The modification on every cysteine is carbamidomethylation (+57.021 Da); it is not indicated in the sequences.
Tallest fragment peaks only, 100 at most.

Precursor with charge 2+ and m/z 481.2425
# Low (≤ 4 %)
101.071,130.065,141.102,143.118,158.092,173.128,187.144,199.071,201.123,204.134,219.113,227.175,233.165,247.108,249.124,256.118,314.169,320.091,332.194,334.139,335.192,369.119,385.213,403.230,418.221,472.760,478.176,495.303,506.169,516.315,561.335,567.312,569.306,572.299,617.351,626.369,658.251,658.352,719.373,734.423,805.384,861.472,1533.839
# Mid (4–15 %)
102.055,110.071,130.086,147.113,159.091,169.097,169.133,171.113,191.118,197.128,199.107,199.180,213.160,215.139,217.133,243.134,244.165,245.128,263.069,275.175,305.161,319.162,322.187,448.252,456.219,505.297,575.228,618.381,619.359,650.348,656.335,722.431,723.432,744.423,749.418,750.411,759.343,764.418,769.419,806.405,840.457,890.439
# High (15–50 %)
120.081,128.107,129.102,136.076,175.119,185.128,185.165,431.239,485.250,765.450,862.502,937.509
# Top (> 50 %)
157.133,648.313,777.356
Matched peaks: 777.356 (y(5)); 157.133 (a(2)); 648.313 (y(4)); 185.128 (b(2)); 120.081 (F immonium); 136.076 (Y immonium); 175.119 (y(1)); 485.250 (y(3)); 759.343 (y(5)-H2O); 322.187 (y(2)); 215.139 (internal LE-CO); 243.134 (internal LE); 102.055 (E immonium); 305.161 (y(2)-NH3); 890.439 (y(6)); 314.169 (b(3)); 158.092 (y(1)-NH3)
Peptide candidates:
1. ALEYYFR (prob. 99%)
PTMs: none | Elemental formula: C47H64N10O12 | Intensity explained: 42% | Backbone bonds with an ion: 6 of 6 | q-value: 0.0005 | Protein: Photosystem I assembly protein Ycf3 (ycf3, Q3C1H7) | Position in protein: 91-97 | Order not shown by the fragments: none

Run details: Origin (species): Nicotiana benthamiana. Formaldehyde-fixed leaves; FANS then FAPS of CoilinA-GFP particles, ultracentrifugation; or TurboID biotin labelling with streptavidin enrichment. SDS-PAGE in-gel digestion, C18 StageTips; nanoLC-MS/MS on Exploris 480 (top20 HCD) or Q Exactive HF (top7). The sample: material: leaf nuclear fractions and isolated Cajal bodies; extract: fluorescence-activated sorted nuclei and particles, crosslink reversed; method: label-free, Orbitrap Exploris 480, top20 HCD; pooled peak list. The peptides result from digestion with trypsin. The peak lists were processed by MaxQuant, which moves fragments of known charge to their 1+ m/z.